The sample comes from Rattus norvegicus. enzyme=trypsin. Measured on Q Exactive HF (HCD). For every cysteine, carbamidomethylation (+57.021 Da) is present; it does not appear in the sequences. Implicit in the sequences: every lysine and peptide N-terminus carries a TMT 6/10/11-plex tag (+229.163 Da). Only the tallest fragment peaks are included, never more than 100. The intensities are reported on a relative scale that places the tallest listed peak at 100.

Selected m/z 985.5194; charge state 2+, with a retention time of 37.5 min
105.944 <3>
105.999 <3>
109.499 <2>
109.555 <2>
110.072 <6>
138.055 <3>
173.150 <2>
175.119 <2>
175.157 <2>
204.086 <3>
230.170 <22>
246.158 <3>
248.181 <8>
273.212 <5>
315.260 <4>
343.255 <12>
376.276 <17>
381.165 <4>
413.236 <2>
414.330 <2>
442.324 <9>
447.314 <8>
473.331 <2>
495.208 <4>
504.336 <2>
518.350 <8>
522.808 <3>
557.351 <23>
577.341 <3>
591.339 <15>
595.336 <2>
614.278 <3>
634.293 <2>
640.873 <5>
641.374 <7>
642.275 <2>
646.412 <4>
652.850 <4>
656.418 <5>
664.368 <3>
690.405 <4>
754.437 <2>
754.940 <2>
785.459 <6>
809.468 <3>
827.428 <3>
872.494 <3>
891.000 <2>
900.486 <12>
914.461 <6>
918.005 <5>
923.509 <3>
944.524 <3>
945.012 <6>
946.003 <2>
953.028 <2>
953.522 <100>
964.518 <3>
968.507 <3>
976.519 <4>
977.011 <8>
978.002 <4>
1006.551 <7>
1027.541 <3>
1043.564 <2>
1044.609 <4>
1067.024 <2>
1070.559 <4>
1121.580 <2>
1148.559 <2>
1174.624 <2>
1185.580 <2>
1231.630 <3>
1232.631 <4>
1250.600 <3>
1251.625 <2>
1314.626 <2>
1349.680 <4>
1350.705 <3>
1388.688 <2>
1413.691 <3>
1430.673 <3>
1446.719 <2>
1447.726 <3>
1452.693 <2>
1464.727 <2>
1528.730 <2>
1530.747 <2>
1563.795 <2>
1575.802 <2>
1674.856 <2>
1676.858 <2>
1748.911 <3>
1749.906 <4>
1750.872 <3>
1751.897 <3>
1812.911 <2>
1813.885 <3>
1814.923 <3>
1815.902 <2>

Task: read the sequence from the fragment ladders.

Precursor m/z 985.5194 at 2+ works out to 1969.024 Da neutral mass.

y series, read from the C-terminus, beginning at water plus a proton (19.018):
y1 376.276: +357.258 = K(+229.16)
y2 447.314: +71.038 = A
y3 518.350: +71.036 = A
y4 646.412: +128.062 = Q
y5 809.468: +163.056 = Y
y6 923.509: +114.041 = N
y7 1070.559: +147.050 = M(+15.99)
y8 1185.580: +115.021 = D
y9 1314.626: +129.046 = E
y10 1413.691: +99.065 = V
y11 1528.730: +115.039 = D
Subtracting the last y ion from MH+: 441.30 = a gap that could be L/I + V, after taking off the terminal +229.16

b-ion ladder, read starting at the N-terminus, from a single proton (1.007):
b1 343.255: +342.248 = L/I with the terminal +229.16
b2 442.324: +99.069 = V
b3 557.351: +115.027 = D
b4 656.418: +99.067 = V
b5 785.459: +129.041 = E
b6 900.486: +115.027 = D
b? 1452.693: +552.207 = residues not identified by this step
Step from the last b ion to MH+ less water: 499.33 = residues not identified by this step

Match = LVDVEDM[Oxidation]NYQAAK, mass (calc.) = 1969.023 Da. Caveat: nothing in these steps tells L from I.

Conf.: very strong
Ion assignments:
230.170	cleaved tag
315.260	a1
343.255	b1
376.276	y1
414.330	a2
442.324	b2
447.314	y2
518.350	y3
557.351	b3
646.412	y4
656.418	b4
785.459	b5
809.468	y5
872.494	a6
900.486	b6
923.509	y6
953.522	p-CH4SO++
976.519	p-H2O++
977.011	p-NH3++
1006.551	y7-CH4SO
1070.559	y7
1121.580	y8-CH4SO
1185.580	y8
1314.626	y9
1388.688	b10-CH4SO
1413.691	y10
1452.693	b10
1464.727	y11-CH4SO
1528.730	y11
1563.795	y12-CH4SO